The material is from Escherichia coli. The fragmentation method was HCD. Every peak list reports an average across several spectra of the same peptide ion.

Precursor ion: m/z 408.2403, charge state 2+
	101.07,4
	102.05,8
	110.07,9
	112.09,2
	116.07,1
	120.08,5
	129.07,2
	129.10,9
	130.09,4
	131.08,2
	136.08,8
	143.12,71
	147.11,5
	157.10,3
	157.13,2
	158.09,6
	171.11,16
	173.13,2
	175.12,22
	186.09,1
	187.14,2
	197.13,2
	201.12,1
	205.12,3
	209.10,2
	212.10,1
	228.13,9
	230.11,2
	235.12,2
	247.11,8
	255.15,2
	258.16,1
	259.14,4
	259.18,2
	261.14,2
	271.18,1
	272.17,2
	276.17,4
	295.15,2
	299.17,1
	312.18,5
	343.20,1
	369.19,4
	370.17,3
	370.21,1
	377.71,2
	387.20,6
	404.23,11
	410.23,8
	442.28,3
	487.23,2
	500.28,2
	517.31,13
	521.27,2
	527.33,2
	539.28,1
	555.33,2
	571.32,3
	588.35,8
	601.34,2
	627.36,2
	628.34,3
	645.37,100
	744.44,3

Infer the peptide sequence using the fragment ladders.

Precursor neutral mass is 814.466 Da (m/z 408.2403, charge state 2+).

y fragments, read from the C-terminus, starting with one water and one proton (19.018):
y1 175.12: +156.10 = R
y2 276.17: +101.05 = T
y3 404.23: +128.06 = Q
y4 517.31: +113.08 = L/I
y5 588.35: +71.04 = A
y6 645.37: +57.02 = G
y7 744.44: +99.07 = V
Subtract the last y ion from the whole peptide (MH+): 71.03 = A

Series: b; read from: N-terminus; start: a proton (1.007):
b2 171.11: +170.10 = possibly A + V, or G + L/I (order not shown)
b3 228.13: +57.02 = G
b4 299.17: +71.04 = A

Result: AVGAIQTR, 814.466 Da (calculated). The steps do not tell L from I, so the letters chosen there are not shown by the ladders.

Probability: 0.99
Assigned peaks:
- Q immonium, 101.07
- R-NH3 immonium, 112.09
- internal-GA, 129.07
- internal-VG-CO, 129.10
- a2, 143.12
- internal-VG, 157.10
- y1-NH3, 158.09
- b2, 171.11
- y1, 175.12
- internal-QT-H2O, 212.10
- b3, 228.13
- internal-QT, 230.11
- y2-H2O, 258.16
- y2-NH3, 259.14
- a4, 271.18
- y2, 276.17
- b4, 299.17
- internal-IQT, 343.20
- internal-GAIQ, 370.21
- y3-NH3, 387.20
- y3, 404.23
- y4-NH3, 500.28
- y4, 517.31
- y5-NH3, 571.32
- y5, 588.35
- y6-H2O, 627.36
- y6-NH3, 628.34
- y6, 645.37
- y7, 744.44